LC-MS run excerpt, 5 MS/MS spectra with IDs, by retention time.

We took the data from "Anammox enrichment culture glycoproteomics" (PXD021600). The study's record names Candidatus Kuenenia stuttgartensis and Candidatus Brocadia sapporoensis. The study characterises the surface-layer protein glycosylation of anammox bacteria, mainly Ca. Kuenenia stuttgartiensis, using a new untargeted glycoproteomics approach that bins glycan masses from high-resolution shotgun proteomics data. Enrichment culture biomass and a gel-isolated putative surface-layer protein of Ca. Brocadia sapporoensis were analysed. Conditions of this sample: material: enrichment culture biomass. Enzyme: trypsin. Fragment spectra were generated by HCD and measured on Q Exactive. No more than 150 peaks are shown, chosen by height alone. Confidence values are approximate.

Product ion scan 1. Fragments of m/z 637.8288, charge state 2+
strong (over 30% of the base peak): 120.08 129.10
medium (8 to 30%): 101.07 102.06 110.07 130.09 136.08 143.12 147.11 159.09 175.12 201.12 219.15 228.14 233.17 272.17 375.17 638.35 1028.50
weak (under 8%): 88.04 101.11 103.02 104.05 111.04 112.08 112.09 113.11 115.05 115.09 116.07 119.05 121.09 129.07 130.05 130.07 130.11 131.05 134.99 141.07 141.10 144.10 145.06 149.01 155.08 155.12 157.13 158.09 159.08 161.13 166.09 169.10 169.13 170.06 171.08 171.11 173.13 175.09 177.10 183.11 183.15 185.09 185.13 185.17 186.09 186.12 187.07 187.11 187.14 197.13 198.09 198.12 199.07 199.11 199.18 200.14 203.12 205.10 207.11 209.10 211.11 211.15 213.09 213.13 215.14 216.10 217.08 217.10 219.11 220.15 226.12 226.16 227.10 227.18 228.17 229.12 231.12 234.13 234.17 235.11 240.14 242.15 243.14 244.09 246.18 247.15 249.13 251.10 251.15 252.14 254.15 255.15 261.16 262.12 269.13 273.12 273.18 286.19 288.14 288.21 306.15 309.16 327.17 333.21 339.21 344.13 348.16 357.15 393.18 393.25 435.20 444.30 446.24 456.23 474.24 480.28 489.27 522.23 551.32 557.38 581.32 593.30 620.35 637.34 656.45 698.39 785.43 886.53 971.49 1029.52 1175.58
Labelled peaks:
mz,ion
147.11,y1+
246.18,y2+
393.25,y3+
551.32,y5+
698.39,y6+
785.43,y7+
971.49,y9+
1028.50,y10+
1175.58,y11+
247.15,b2+
129.10,y1-H2O+
130.09,y1-NH3+
228.17,y2-H2O+
219.15,a2+
244.09,int. GGE
262.12,int. FGG
288.14,int. FSA-H2O
306.15,int. FSA
393.18,int. SFSA
101.11,immonium K
102.06,immonium E
120.08,immonium F
121.09,immonium F M+1
220.15,a2+ M+1
Match: VFGGESFSAFVK [99%]

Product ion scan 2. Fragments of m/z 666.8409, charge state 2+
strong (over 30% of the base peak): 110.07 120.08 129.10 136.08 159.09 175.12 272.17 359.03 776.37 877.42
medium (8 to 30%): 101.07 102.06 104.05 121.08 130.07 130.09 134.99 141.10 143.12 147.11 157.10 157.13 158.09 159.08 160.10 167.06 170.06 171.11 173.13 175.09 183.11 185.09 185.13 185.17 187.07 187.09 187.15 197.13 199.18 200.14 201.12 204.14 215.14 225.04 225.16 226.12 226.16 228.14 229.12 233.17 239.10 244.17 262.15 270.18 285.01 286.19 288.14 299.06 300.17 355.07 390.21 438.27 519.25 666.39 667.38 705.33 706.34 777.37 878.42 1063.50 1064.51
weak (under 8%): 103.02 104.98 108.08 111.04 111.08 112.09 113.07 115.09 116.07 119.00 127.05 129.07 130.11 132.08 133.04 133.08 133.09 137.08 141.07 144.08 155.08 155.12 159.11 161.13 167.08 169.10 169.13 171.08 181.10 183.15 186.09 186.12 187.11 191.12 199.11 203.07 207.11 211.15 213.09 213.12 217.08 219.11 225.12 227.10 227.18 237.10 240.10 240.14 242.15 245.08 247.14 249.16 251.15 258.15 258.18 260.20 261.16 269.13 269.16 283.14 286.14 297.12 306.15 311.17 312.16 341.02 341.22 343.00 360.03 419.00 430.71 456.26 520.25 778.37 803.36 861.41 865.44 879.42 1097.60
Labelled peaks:
mz,ion
175.12,y1+
262.15,y2+
390.21,y3+
519.25,y4+
705.33,y5+
776.37,y6+
877.42,y7+
1063.50,y8+
157.10,b2+
270.18,b3+
456.26,b4+
158.09,y1-NH3+
129.10,a2+
101.07,immonium Q
102.06,immonium E
112.09,immonium R-NH3
159.09,immonium W
130.11,a2+ M+1
160.10,immonium W M+1
520.25,y4+ M+1
706.34,y5+ M+1
777.37,y6+ M+1
778.37,y6+ M+2
878.42,y7+ M+1
1064.51,y8+ M+1
Match: GVLWTAWEQSR [99%]

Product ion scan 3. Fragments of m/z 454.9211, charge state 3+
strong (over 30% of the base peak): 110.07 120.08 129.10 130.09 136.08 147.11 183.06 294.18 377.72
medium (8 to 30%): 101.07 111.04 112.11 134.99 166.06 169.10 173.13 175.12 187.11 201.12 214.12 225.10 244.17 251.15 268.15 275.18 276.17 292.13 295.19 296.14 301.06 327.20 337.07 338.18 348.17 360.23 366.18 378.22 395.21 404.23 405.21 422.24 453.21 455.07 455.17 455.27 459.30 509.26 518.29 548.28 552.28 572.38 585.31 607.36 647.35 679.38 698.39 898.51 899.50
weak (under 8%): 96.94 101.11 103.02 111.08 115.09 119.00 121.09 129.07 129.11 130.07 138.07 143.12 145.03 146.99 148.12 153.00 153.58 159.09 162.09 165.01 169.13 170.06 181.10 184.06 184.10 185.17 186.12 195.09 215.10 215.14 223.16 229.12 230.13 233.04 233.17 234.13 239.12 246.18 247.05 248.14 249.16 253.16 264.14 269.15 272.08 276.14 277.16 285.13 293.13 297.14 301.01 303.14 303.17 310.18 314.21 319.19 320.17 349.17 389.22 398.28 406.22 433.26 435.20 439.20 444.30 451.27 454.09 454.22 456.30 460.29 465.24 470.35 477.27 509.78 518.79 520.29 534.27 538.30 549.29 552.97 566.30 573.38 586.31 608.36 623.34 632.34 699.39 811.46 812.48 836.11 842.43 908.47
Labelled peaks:
mz,ion
147.11,y1+
294.18,y2+
422.24,y3+
585.31,y4+
698.39,y5+
898.51,y7+
518.29,y8++
632.34,y10++
215.10,b2+
465.24,b4+
552.28,b5+
129.10,y1-H2O+
130.09,y1-NH3+
276.17,y2-H2O+
277.16,y2-NH3+
404.23,y3-H2O+
405.21,y3-NH3+
623.34,y10-H2O++
534.27,b5-H2O+
647.35,b6-H2O+
187.11,a2+
314.21,int. SII
320.17,int. LHS-H2O
338.18,int. LHS
366.18,int. DLH
451.27,int. LHSI
453.21,int. DLHS
101.07,immonium Q
101.11,immonium K
110.07,immonium H
120.08,immonium F
136.08,immonium Y
111.08,immonium H M+1
121.09,immonium F M+1
148.12,y1+ M+1
295.19,y2+ M+1
406.22,y3-NH3+ M+1
454.22,int. DLHS M+1
518.79,y8++ M+1
586.31,y4+ M+1
699.39,y5+ M+1
Match: VDLHSIIYQFK [99%]

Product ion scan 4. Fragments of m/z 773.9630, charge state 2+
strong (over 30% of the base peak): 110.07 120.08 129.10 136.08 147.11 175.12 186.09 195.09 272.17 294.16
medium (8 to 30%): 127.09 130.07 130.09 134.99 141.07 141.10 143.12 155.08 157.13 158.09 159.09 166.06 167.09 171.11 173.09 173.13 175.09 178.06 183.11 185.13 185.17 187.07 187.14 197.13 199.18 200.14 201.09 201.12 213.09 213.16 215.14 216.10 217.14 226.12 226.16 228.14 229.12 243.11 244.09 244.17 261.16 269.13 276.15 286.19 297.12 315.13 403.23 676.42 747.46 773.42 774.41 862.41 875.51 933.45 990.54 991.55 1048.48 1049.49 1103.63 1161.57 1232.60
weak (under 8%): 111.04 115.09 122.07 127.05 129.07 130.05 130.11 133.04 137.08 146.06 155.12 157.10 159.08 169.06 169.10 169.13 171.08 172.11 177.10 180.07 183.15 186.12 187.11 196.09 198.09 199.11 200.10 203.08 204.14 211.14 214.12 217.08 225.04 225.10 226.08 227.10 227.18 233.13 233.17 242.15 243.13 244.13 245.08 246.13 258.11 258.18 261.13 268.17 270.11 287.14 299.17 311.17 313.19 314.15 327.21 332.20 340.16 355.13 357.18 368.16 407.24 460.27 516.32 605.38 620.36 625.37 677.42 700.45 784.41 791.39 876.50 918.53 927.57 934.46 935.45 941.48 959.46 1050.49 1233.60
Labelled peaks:
mz,ion
147.11,y1+
261.16,y2+
332.20,y3+
403.23,y4+
516.32,y5+
927.57,y9+
195.09,b2+
294.16,b3+
407.24,b4+
620.36,b6+
918.53,b9+
129.10,y1-H2O+
130.09,y1-NH3+
244.13,y2-NH3+
276.15,b3-H2O+
167.09,a2+
299.17,int. VQA
313.19,int. NVV
327.21,int. VLN
110.07,immonium H
196.09,b2+ M+1
Match: GHVLNVVQALIAANK [99%]
Likely interfering peptide: NAGAAIDAALNEMER/2 at m/z 773.38, with y1+ 175.12, b2+ 186.09, b3+ 243.11, b4+ 314.15, y7+ 862.41, y8+ 933.45, y9+ 1048.48, y10+ 1161.57, y11+ 1232.60

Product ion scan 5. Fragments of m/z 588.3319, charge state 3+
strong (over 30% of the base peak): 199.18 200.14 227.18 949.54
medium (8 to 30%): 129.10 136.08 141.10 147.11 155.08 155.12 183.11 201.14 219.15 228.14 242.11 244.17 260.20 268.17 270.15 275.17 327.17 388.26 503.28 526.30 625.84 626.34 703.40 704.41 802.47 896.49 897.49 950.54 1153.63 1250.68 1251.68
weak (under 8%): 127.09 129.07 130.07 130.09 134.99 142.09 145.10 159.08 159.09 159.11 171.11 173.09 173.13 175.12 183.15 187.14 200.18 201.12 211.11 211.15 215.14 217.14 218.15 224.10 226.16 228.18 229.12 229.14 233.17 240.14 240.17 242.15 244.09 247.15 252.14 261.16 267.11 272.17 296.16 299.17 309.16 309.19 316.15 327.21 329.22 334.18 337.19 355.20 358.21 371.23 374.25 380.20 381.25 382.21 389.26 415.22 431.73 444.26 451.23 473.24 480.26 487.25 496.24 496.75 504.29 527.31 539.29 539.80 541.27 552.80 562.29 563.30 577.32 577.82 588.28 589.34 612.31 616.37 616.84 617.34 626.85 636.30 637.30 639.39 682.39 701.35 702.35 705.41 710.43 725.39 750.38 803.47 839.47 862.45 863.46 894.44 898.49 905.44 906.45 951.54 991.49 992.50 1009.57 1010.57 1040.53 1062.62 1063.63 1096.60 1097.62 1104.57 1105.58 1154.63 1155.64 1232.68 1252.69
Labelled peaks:
mz,ion
147.11,y1+
260.20,y2+
526.30,y4+
639.39,y5+
710.43,y6+
839.47,y7+
896.49,y8+
1009.57,y9+
1096.60,y10+
1153.63,y11+
577.32,y11++
1250.68,y12+
625.84,y12++
682.39,y13++
228.14,b2+
299.17,b3+
129.10,y1-H2O+
130.09,y1-NH3+
371.23,y3-H2O+
539.80,y10-H2O++
1232.68,y12-H2O+
616.84,y12-H2O++
211.11,b2-NH3+
382.21,b4-H2O+
200.14,a2+
224.10,int. PGS-H2O
242.11,int. PGS
268.17,int. LPG
355.20,int. LPGS
380.20,int. LHE
451.23,int. EALH
201.14,a2+ M+1
229.14,b2+ M+1
527.31,y4+ M+1
577.82,y11++ M+1
617.34,y12-H2O++ M+1
626.34,y12++ M+1
626.85,y12++ M+2
897.49,y8+ M+1
898.49,y8+ M+2
1010.57,y9+ M+1
1154.63,y11+ M+1
1251.68,y12+ M+1
1252.69,y12+ M+2
Match: NIATLPGSLGEALHELK [99%]